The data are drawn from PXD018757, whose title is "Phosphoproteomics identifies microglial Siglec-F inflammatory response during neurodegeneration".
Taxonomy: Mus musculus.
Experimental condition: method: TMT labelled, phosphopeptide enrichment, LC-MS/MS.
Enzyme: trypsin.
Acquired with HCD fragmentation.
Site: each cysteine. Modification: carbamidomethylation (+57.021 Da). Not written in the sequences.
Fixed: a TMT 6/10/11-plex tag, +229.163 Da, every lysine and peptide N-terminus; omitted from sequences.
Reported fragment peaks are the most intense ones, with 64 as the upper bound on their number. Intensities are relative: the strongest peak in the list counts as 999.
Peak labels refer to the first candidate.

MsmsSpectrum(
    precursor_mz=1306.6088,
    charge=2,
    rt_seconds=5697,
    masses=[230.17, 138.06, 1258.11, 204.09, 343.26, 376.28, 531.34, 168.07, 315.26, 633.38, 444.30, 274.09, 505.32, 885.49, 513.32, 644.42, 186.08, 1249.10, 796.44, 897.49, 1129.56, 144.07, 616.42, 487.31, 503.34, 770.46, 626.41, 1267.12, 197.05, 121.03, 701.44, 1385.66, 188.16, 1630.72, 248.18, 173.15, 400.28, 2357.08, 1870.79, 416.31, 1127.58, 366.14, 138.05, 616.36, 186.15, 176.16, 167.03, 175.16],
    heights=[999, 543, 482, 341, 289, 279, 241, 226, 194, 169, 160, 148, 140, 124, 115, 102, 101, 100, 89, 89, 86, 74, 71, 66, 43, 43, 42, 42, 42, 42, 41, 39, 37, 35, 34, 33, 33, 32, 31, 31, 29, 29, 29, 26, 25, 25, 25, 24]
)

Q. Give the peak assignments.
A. y1 +K 376.28, y2 +E 505.32, y3 +Q 633.38, y4 +Y 796.44, y5 +T 897.49, y7 +TE 1127.58, y9 +EE 1385.66, b1 +L 343.26, b2 +T 444.30, b3 +S 531.34, b4 +I 644.42, b5 +G 701.44, y2-H2O 487.31, y3-NH3 616.36, y14-H3PO4 1870.79, b3-H2O 513.32, b4-H2O 626.41, b6-H3PO4 770.46, b7-H3PO4 885.49, b9-H3PO4 1129.56, a1 315.26, a2 416.31, a3 503.34, a4 616.42, cleaved tag 230.17

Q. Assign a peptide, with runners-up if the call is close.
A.
1) LTSIGS[Phospho]DEDEETETYQEK - confident, 99%

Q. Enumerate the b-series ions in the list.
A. b1, b2, b3, b4 and b5.

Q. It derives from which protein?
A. Solute carrier family 12 member 6 (Slc12a6, Q924N4), residues 1027 to 1044 (other genes whose proteins hold it: 1).

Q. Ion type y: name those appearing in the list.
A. y1, y2, y3, y4, y5, y7 and y9.